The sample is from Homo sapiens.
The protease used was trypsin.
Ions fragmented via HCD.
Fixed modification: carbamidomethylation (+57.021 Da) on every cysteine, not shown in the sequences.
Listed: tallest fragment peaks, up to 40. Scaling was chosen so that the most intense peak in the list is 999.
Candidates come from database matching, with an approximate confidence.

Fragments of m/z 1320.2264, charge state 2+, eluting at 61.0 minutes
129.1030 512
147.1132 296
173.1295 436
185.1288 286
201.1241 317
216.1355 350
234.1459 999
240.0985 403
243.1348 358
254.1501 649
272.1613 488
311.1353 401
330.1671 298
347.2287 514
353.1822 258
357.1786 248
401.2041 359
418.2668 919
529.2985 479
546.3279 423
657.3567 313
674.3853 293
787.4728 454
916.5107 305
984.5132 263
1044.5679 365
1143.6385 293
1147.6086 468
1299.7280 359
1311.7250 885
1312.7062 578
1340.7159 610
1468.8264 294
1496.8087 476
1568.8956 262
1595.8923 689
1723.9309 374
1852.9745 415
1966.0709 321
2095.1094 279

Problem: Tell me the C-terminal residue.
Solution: Lysine [K].

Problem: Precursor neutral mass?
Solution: 2638.438 Da = 2 × (m/z − 1.00728).

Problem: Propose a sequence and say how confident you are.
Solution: IASLEVENQSLRGVVQELQQAISK (confident, 99%)

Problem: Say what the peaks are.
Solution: 129.10 y1-H2O+ | 147.11 y1+ | 173.13 internal SL-CO | 185.13 b2+ | 201.12 internal SL | 216.14 y2-H2O+ | 234.15 y2+ | 243.13 internal LE | 254.15 b3-H2O+ | 272.16 b3+ | 330.17 internal SLE | 347.23 y3+ | 357.18 internal VQE | 401.20 internal ASLE | 418.27 y4+ | 529.30 y5-NH3+ | 546.33 y5+ | 657.36 y6-NH3+ | 674.39 y6+ | 787.47 y7+ | 916.51 y8+ | 984.51 b9+ | 1044.57 y9+ | 1143.64 y10+ | 1299.73 y12+ | 1311.73 parent-NH3++ | 1340.72 b12+ | 1496.81 b14+ | 1568.90 y14+ | 1595.89 b15+ | 1723.93 b16+ | 1852.97 b17+ | 1966.07 b18+

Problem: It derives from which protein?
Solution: Elongation factor 1-delta (EEF1D, P29692), residues 84 to 107.